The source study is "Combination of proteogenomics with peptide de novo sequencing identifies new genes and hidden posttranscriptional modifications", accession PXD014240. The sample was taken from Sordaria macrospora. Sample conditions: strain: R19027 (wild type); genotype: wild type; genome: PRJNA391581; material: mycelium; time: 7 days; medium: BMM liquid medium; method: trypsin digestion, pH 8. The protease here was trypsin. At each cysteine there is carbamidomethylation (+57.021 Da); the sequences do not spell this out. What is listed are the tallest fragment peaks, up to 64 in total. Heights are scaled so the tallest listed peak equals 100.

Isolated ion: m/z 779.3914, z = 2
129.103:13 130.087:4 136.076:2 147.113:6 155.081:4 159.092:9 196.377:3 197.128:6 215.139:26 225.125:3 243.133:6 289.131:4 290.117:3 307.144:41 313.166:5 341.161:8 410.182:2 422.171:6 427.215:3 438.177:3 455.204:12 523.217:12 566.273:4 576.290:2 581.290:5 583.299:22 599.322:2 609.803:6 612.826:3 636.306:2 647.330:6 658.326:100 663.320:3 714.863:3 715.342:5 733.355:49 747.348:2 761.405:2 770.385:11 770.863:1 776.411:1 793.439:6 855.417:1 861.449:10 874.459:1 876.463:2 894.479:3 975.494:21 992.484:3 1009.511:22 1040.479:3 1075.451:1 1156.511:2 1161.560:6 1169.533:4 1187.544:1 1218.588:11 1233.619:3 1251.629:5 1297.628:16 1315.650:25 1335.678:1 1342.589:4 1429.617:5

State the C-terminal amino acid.
Residue: lysine (K).

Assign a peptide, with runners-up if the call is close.
ELPGWNKPITDCK
Conf.: 0.99

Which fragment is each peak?
147.11 [y1 +K], 307.14 [y2 +C], 422.17 [y3 +D], 523.22 [y4 +T], 636.31 [y5 +I], 733.36 [y6 +P], 861.45 [y7 +K], 975.49 [y8 +N], 1161.56 [y9 +W], 581.29 [y9++], 1218.59 [y10 +G], 609.80 [y10++], 1315.65 [y11 +P], 658.33 [y11++], 714.86 [y12++ +L], 243.13 [b2 +EL], 1251.63 [b11], 129.10 [y1-H2O], 130.09 [y1-NH3], 289.13 [y2-H2O], 290.12 [y2-NH3], 715.34 [y6-H2O], 1297.63 [y11-H2O], 225.13 [b2-H2O], 1233.62 [b11-H2O], 215.14 [a2], 770.39 [parent-H2O++], 155.08 [PG internal], 341.16 [PGW internal], 455.20 [PGWN internal], 583.30 [PGWNK internal], 159.09 [W immonium]

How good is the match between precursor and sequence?
With a calculated m/z of 779.3901, the error comes to +1.6 ppm.

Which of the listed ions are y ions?
y1, y2, y3, y4, y5, y6, y7, y8, y9, y10, y11 and y12.

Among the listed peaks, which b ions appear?
b2 and b11.